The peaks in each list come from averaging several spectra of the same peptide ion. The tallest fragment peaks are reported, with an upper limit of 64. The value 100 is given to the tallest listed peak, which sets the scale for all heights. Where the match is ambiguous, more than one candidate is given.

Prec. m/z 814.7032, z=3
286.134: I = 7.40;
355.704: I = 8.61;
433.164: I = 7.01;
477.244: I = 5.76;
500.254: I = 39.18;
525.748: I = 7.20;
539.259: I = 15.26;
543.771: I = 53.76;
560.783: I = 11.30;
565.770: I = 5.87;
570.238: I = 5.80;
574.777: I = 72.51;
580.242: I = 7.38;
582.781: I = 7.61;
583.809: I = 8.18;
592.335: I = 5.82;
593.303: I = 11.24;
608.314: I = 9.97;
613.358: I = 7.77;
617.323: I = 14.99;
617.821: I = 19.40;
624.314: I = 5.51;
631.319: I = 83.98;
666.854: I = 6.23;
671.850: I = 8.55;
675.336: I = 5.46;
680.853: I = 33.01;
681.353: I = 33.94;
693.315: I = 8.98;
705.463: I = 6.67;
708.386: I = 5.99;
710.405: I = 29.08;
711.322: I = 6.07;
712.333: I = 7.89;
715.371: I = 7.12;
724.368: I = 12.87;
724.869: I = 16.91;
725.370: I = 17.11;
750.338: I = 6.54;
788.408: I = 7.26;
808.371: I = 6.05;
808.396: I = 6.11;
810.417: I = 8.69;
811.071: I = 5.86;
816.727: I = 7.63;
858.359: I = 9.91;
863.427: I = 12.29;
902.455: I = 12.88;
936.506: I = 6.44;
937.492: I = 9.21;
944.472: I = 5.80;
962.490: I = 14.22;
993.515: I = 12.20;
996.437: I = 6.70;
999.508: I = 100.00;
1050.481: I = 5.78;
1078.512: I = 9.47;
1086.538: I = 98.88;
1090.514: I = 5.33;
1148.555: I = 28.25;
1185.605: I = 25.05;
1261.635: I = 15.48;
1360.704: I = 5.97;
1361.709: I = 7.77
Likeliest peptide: DFSTFIM[Oxidation]TDNTC[Carbamidomethyl]GPEPPLVER (prob. 90%)
Mods: oxidation on M7 and carbamidomethylation on C12 | Formula: C105H160N26O37S2 | Monoisotopic mass: 2441.0879 Da | Bonds covered: 8 of 20
Matched peaks: y5 at 613.358 | y6 at 710.405 | y6++ at 355.704 | y8 at 936.506 | y9 at 993.515 | y17++ at 996.437 | y19++ at 1090.514 | b6 at 711.322 | b7 at 858.359 | b4-H2O at 433.164 | b5-H2O at 580.242 | b6-H2O at 693.315

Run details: Organism of origin: Zea mays. Acquired with CID fragmentation.